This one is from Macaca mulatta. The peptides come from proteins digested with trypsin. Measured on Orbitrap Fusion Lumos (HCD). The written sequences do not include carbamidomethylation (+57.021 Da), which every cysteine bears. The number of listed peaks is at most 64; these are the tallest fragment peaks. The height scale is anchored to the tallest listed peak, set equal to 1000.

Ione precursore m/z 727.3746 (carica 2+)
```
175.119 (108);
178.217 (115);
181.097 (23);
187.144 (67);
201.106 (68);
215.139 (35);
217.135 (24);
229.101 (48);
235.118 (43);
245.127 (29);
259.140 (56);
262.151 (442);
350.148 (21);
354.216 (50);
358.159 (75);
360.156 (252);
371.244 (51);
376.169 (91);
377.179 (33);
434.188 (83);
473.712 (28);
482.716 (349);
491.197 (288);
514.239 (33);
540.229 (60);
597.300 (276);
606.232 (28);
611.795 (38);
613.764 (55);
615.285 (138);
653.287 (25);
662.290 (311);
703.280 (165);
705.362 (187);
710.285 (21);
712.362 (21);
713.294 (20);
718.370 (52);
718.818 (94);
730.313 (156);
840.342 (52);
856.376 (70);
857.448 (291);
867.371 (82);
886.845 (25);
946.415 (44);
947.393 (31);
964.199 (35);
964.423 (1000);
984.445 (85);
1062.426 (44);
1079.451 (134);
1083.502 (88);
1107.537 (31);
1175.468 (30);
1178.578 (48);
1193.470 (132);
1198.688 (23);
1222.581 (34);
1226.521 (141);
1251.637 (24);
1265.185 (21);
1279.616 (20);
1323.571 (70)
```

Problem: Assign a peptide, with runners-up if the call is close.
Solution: TLRVQGSDYSATR
Certainty: almost certain, 99%

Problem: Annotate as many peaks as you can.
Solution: 175.119 is y1, 187.144 is a2, 215.139 is b2, 259.140 is y2-NH3, 354.216 is b3-NH3, 371.244 is b3, 597.300 is y5, 611.795 is y11-NH3++, 718.370 is parent-H2O++, 856.376 is y8, 857.448 is b8, 984.445 is y9, 1083.502 is y10, 1107.537 is b10, 1178.578 is b11, 1222.581 is y11-NH3, 1251.637 is a12, 1279.616 is b12
Probable second peptide in the scan: MPFDPHDTHDSR, 2+, precursor 727.81. Ions: 229.101 is b2, 262.151 is y2, 376.169 is b3, 377.179 is y3, 491.197 is b4, 514.239 is y4, 615.285 is y5, 730.313 is y6, 867.371 is y7, 964.423 is y8, 1079.451 is y9, 1193.470 is b10, 1226.521 is y10, 1323.571 is y11